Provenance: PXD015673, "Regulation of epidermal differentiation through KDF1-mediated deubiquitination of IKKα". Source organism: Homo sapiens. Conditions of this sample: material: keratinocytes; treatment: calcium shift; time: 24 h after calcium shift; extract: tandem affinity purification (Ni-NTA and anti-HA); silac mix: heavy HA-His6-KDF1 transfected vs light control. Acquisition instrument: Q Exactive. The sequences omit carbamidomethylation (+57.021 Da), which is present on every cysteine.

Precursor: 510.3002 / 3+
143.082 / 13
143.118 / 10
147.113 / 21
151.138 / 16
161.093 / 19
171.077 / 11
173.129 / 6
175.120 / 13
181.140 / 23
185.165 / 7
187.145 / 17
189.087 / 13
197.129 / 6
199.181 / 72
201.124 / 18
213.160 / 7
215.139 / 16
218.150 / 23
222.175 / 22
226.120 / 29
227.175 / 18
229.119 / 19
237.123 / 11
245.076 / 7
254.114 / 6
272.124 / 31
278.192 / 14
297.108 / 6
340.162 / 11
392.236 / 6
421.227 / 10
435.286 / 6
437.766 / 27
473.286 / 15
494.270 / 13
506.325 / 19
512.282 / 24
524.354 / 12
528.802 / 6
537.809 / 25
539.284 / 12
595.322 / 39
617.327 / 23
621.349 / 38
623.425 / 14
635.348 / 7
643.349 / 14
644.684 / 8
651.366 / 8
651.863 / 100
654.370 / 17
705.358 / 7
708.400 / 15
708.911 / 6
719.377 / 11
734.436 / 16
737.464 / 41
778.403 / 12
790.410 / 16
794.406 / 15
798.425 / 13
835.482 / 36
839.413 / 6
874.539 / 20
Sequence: IILDEAHNVK[Label:2H(4)]NPR[Label:13C(6)], probability 0.99
Chemical formula: C60[13C]6H107[2H]4N21O20; Calculated monoisotopic mass: 1527.8767 Da; Mass error: +1.4 ppm; Intensity explained: 46%; From protein: Transcription termination factor 2 (TTF2, Q9UNY4); Position in protein: 734-746; Stretches of unproven order: none
Fragment assignments: 181.140 [y_1], 278.192 [y_2], 392.236 [y_3], 524.354 [y_4], 623.425 [y_5], 737.464 [y_6], 874.539 [y_7], 437.766 [y_7 2+], 473.286 [y_8 2+], 537.809 [y_9 2+], 595.322 [y_10 2+], 651.863 [y_11 2+], 708.400 [y_12 2+], 227.175 [b_2], 528.802 [y_9-H2O 2+], 643.349 [y_11-NH3 2+], 494.270 [b_9-H2O 2+], 199.181 [a_2], 201.124 [internal LD-CO], 229.119 [internal LD], 245.076 [internal DE], 708.911 [y_12 2+ 13C]